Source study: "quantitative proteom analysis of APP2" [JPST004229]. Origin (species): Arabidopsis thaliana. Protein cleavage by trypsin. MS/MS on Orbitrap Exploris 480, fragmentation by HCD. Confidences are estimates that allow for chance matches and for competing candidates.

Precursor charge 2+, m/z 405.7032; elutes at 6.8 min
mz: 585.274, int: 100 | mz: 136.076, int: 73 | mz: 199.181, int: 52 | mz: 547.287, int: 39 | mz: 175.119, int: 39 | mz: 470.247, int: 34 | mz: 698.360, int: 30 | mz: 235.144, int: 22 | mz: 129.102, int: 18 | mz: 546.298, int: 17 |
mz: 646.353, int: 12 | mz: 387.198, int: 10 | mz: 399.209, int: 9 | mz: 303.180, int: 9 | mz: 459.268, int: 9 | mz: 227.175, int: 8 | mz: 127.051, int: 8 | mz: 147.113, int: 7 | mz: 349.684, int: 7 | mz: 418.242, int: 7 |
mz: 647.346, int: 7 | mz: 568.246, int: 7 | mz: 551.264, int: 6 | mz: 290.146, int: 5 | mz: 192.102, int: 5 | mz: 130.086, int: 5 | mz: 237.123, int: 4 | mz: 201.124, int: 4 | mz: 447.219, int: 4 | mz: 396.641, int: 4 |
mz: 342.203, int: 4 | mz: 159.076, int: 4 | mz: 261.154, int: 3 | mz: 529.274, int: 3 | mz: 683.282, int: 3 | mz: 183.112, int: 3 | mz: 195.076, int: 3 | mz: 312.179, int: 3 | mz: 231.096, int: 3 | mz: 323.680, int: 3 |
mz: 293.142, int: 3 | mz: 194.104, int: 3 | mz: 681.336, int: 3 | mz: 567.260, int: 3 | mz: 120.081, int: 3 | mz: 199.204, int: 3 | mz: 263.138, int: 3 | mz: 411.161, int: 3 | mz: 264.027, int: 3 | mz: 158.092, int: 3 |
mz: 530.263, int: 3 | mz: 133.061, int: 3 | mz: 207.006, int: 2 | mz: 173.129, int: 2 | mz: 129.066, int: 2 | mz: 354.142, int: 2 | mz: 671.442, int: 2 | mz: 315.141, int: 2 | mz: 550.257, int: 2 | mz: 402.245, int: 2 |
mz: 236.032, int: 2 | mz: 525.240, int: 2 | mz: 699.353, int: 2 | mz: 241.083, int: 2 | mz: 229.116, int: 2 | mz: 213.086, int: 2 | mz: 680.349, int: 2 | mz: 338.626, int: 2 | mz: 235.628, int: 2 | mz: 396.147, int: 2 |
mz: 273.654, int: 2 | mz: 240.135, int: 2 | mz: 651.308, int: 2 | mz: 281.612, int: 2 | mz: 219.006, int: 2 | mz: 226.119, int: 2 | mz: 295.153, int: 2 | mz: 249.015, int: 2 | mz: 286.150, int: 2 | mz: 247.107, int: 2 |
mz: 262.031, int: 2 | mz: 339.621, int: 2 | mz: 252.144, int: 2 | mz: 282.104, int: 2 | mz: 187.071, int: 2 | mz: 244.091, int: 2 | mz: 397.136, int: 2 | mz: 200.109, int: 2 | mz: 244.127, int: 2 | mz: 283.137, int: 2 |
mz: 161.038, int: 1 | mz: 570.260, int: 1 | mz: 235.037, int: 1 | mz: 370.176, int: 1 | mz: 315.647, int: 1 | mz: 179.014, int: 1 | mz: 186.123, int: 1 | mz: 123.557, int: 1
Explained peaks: 147.113 y1; 261.154 y2; 447.219 y4; 546.298 y5; 273.654 y5^2+; 647.346 y6; 550.257 b5; 129.102 y1-18; 130.086 y1-17; 244.127 y2-17; 529.274 y5-17; 247.107 b2-18; 237.123 a2; 136.076 imm Y
Proposed sequence: YTVGENK 95%
Modified residues: none; Chemical formula: C35H55N9O13; Calculated monoisotopic mass: 809.3919 Da; Mass error: -0.1 ppm; Share of listed intensity explained: 21%; Backbone bonds with an ion: 5 of 6; Neutral mass: 809.392 Da
Probable co-eluting peptide: LLDASHR, 2+, precursor 406.22. Ions: 175.119 y1; 227.175 b2; 312.179 y2; 342.203 b3; 399.209 y3; 470.247 y4; 585.274 y5; 698.360 y6